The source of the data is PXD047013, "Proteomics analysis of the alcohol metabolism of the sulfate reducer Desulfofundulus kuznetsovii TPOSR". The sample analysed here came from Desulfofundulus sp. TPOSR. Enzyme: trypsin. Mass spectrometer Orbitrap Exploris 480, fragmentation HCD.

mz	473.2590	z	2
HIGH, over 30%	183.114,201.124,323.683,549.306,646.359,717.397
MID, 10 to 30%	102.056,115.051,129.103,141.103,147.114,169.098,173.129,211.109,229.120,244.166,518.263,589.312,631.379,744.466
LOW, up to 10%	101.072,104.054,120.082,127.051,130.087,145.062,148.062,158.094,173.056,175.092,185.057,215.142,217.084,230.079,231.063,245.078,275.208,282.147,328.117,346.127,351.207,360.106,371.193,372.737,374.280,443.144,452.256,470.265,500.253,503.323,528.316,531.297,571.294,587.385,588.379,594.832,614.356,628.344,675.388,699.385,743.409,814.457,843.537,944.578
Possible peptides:
* EVAPPTGFK, probability 99%
Chemical formula: C44H68N10O13 | Precursor error: +7.1 ppm | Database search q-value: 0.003 | Protein: Glutamate synthase (NADPH/NADH) small chain (SAMN02745219_02206, A0A1M6I5E3) | Observed mass: 944.503 Da | Order taken from the database: E1-V2, G7-F8
Peaks accounted for: 646.359 y6, 323.683 y6 2+, 549.306 y5, 201.124 a2, 717.397 y7, 129.103 y1-H2O, 229.120 b2, 141.103 AP-CO internal, 102.056 a1, 147.114 y1, 211.109 b2-H2O, 169.098 AP internal, 120.082 Imm-F, 452.256 y4, 500.253 PPTGF internal, 628.344 y6-H2O, 351.207 y3, 130.087 y1-NH3, 282.147 b3-H2O, 531.297 y5-H2O, 699.385 y7-H2O